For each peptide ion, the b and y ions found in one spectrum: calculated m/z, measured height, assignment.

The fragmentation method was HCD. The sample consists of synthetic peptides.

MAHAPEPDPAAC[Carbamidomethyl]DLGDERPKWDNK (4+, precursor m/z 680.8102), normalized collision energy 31
131.081 2 y2 2+
147.113 7 y1
254.620 2 b5 2+
261.156 36 y2
319.142 7 b6 2+
340.144 30 b3
367.668 9 b7 2+
376.183 8 y3
411.181 71 b4
425.182 23 b8 2+
473.708 27 b9 2+
508.234 4 b5
509.227 17 b10 2+
536.780 27 y8 2+
544.745 5 b11 2+
544.919 3 y13 3+
562.262 6 y4
568.598 3 y14 3+
594.294 6 y9 2+
622.805 10 y10 2+
624.628 100 y16 3+
637.276 66 b6
679.347 24 y11 2+
695.322 7 y18 3+
734.329 2 b7
736.860 26 y12 2+
787.410 10 y6
816.875 48 y13 2+
849.356 66 b8
852.394 78 y14 2+
887.912 31 y15 2+
936.439 64 y16 2+
993.952 5 y17 2+
1017.446 8 b10
1042.479 5 y18 2+
1072.553 10 y8
1244.602 6 y10

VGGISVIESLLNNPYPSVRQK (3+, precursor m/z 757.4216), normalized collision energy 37
147.113 4 y1
157.097 24 b2
214.119 56 b3
216.140 1 y3 2+
275.171 1 y2
327.203 6 b4
357.716 7 y6 2+
414.235 13 b5
431.272 11 y3
487.775 4 y8 2+
513.303 5 b6
530.341 3 y4
544.796 1 y9 2+
617.373 11 y5
658.359 3 y11 2+
714.426 100 y6
758.418 6 y13 2+
822.939 2 y14 2+
877.489 12 y7
879.481 5 y15 2+
955.546 2 b10
972.531 2 y17 2+
974.542 71 y8
1088.585 20 y9
1202.628 24 y10
1315.712 14 y11
1428.796 5 y12
1515.828 7 y13
1644.870 5 y14
1757.954 2 y15

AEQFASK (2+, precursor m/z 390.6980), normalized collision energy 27
147.113 27 y1
201.087 69 b2
234.145 49 y2
290.658 3 y5 2+
305.182 43 y3
329.146 12 b3
355.179 2 y6 2+
452.250 62 y4
580.309 100 y5
709.352 44 y6

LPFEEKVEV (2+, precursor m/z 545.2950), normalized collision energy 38
118.086 45 y1
211.144 69 b2
247.129 19 y2
346.197 5 y3
358.213 16 b3
422.234 4 b7 2+
474.292 58 y4
487.255 34 b4
488.753 100 y8 2+
603.335 51 y5
616.298 52 b5
732.377 75 y6
744.393 21 b6
843.461 10 b7
879.446 87 y7
972.504 4 b8
976.499 11 y8

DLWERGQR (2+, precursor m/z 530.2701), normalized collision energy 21
175.119 7 y1
229.118 2 b2
258.654 15 y4 2+
360.199 3 y3
415.198 2 b3
416.215 3 y6 2+
472.757 100 y7 2+
516.300 3 y4
544.240 3 b4
700.341 1 b5
885.421 5 b7

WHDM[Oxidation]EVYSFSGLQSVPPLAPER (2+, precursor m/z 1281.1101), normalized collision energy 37
175.119 17 y1
324.146 41 b2
401.214 17 y3
439.172 16 b3
472.251 10 y4
682.388 13 y6
715.250 8 b5
779.441 100 y7
814.319 12 b6
878.509 5 y8
965.541 12 y9
1093.600 9 y10
1263.706 10 y12
1350.738 11 y13
1497.806 9 y14
1584.838 16 y15
1747.901 14 y16

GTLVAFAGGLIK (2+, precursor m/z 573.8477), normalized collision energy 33
147.113 10 y1
159.076 10 b2
260.197 13 y2
272.160 34 b3
353.218 5 y7 2+
371.229 13 b4
373.281 4 y3
388.737 1 y8 2+
430.302 7 y4
438.271 1 y9 2+
442.266 4 b5
487.324 24 y5
558.361 27 y6
589.334 1 b6
660.372 1 b7
705.429 49 y7
774.414 1 b9
776.466 100 y8
875.535 36 y9
887.499 1 b10
988.619 5 y10

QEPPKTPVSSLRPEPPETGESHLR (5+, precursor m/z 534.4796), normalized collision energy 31
175.119 41 y1
213.135 7 y3 2+
256.651 44 y4 2+
258.108 47 b2
288.203 26 y2
321.172 10 y5 2+
341.182 11 b6 2+
349.683 31 y6 2+
355.161 9 b3
374.856 10 y10 3+
400.206 78 y7 2+
425.262 34 y3
464.728 9 y8 2+
502.255 13 y13 3+
512.294 71 y4
513.254 40 y9 2+
526.275 20 b10 2+
561.781 86 y10 2+
568.960 19 y15 3+
580.309 10 b5
580.981 15 b16 3+
597.971 100 y16 3+
630.994 21 y17 3+
641.337 40 y5
657.678 22 b18 3+
663.345 81 y18 3+
697.027 13 y19 3+
698.358 86 y6
752.879 16 y13 2+
799.406 66 y7
852.937 18 y15 2+
896.453 65 y16 2+
928.448 25 y8
994.513 17 y18 2+
1025.501 25 y9

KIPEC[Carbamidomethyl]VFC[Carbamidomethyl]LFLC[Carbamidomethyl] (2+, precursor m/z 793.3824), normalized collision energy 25
179.048 100 y1
242.186 10 b2
292.133 76 y2
439.201 12 y3
517.744 10 b8 2+
574.286 25 b9 2+
628.312 3 b5
647.820 17 b10 2+
704.362 6 b11 2+
712.316 3 y5
727.381 8 b6
859.384 2 y6
874.449 8 b7
1034.480 15 b8
1147.564 36 b9
1294.632 55 b10
1344.578 14 y10
1407.716 31 b11

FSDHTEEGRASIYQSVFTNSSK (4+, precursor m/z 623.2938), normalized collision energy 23
147.113 5 y1
342.172 10 y6 2+
391.706 4 y7 2+
435.220 5 y4
435.222 5 y8 2+
536.267 21 y5
541.246 17 b14 3+
570.257 13 b15 3+
603.280 4 b16 3+
665.805 35 b12 2+
683.336 100 y6
747.336 55 b13 2+
782.404 20 y7
811.366 35 b14 2+
854.882 40 b15 2+
869.436 28 y8
904.416 12 b16 2+

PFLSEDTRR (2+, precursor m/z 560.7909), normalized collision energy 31
175.119 73 y1
245.128 100 b2
358.213 25 b3
382.188 8 y6 2+
432.268 45 y3
438.730 36 y7 2+
445.245 5 b4
512.265 60 y8 2+
547.295 18 y4
574.287 6 b5
676.337 8 y5
689.314 26 b6
763.369 25 y6
876.453 29 y7
946.463 26 b8
1023.522 11 y8